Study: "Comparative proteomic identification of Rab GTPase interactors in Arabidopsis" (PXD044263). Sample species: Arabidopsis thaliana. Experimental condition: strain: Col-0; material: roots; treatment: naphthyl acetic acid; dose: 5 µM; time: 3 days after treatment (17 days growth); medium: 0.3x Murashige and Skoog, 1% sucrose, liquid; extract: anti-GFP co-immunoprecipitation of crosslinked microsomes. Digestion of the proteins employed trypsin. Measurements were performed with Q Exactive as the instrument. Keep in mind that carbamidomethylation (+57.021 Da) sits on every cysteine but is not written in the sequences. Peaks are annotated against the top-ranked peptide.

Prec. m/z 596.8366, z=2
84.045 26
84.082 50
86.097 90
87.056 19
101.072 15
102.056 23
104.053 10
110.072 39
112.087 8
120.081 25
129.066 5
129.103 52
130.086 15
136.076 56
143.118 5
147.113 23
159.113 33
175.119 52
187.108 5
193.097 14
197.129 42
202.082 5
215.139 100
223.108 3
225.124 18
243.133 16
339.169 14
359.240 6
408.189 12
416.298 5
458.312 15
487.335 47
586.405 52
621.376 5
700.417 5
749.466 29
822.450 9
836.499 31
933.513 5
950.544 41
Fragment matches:
147.113	y1
416.298	y3
487.335	y4
586.405	y5
749.466	y6
836.499	y7
950.544	y8
243.133	b2
129.103	y1-H2O
130.086	y1-NH3
933.513	y8-NH3
225.124	b2-H2O
339.169	b3-H2O
102.056	a1
215.139	a2
202.082	int(NS)
84.045	imm. E-H2O
84.082	imm. K-NH3
86.097	imm. L/I
87.056	imm. N
112.087	imm. R-NH3
136.076	imm. Y
Likeliest peptide: ELNSYVALRK
Probability: 99%
Precursor error: -2.1 ppm
Explained intensity: 71%
Cleavages seen: 7 of 9
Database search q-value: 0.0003
Order not fixed by the main ion series: E1-L2, L8-R9